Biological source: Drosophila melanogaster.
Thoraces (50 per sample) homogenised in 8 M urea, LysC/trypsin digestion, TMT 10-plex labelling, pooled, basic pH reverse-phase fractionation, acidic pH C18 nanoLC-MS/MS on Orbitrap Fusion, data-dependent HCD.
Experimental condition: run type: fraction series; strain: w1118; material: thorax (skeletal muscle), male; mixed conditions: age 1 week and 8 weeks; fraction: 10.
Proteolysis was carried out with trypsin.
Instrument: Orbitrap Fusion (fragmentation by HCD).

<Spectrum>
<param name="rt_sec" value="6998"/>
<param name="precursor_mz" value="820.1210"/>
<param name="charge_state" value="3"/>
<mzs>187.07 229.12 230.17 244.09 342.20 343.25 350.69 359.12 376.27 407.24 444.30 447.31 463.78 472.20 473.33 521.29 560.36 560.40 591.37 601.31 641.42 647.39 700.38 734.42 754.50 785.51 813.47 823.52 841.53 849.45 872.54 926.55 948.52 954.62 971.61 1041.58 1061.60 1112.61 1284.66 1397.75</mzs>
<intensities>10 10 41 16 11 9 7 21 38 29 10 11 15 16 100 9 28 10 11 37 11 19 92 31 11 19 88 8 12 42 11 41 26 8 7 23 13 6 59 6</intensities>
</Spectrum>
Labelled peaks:
y1 376.27
y2 473.33
y3 560.36
y4 647.39
y5 734.42
y6 849.45
y7 948.52
y8 1061.60
b4 601.31
b5 700.38
b6 813.47
b7 926.55
b8 1041.58
b9 1112.61
b11 1284.66
b12 1397.75
int DA 187.07
int LD 229.12
int AGD 244.09
int ILD 342.20
int DAGD 359.12
whole tag 230.17
Best hit: [TMT6plex]-QAGDVILDAGDILVDSSSPK[TMT6plex] (99%)
Modified residues: a TMT 6/10/11-plex tag on the N-terminus and a TMT 6/10/11-plex tag on K20; Calculated mass: 2457.3368 Da; Precursor mass error: +1.8 ppm; Intensity explained: 78%; From protein: Heat shock factor protein (Hsf, P22813); Organism: Drosophila melanogaster; Measured neutral mass: 2457.341 Da